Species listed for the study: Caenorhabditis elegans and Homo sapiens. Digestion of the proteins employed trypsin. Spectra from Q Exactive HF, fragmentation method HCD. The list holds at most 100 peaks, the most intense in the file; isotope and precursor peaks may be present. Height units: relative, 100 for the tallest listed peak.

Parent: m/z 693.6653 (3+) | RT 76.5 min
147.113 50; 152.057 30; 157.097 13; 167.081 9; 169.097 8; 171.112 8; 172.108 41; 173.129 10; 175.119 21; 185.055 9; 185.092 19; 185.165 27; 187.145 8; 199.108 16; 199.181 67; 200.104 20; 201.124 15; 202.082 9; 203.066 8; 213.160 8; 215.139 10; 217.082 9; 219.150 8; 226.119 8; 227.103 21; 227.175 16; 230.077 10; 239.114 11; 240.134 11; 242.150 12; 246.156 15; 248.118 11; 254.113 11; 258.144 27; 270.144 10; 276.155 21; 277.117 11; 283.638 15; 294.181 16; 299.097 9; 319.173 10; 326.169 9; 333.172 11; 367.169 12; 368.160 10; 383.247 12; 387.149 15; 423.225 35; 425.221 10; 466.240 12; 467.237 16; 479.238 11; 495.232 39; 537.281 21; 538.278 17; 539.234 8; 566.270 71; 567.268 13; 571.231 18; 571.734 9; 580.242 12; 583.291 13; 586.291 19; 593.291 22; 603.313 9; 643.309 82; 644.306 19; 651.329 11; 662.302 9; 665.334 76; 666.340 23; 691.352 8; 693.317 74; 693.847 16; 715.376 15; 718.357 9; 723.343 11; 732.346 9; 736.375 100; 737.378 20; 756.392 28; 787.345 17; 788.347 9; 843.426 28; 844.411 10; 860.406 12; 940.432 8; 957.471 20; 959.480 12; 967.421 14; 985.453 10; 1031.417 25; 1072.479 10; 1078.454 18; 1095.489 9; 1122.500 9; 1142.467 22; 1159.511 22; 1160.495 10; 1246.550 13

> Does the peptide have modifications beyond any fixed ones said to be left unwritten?
None.

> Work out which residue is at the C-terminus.
K = lysine.

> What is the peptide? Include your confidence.
GAATGHAVAPSSDNSIGYFEK
Certainty: firm

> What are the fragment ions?
147.113 [y1], 157.097 [internal PS-CO], 167.081 [internal PS-H2O], 169.097 [internal AP], 171.112 [internal AV], 172.108 [a3], 173.129 [internal SI-CO], 185.055 [internal SD-H2O], 185.092 [internal PS], 200.104 [b3], 201.124 [internal SI], 202.082 [internal NS], 203.066 [internal SD], 230.077 [internal DN], 239.114 [b6-H2O++], 242.150 [internal AVA], 248.118 [b6++], 258.144 [y2-H2O], 276.155 [y2], 277.117 [internal FE], 283.638 [b7++], 333.172 [b8++], 368.160 [internal GYF], 387.149 [internal PSSD], 423.225 [y3], 467.237 [a6], 479.238 [y8++], 495.232 [b6], 566.270 [b7], 586.291 [y4], 643.309 [y5], 662.302 [b15++], 665.334 [b8], 666.340 [b8 iso1], 718.357 [b9-H2O], 736.375 [b9], 737.378 [b9 iso1], 756.392 [y6], 843.426 [y7], 957.471 [y8], 1246.550 [y11]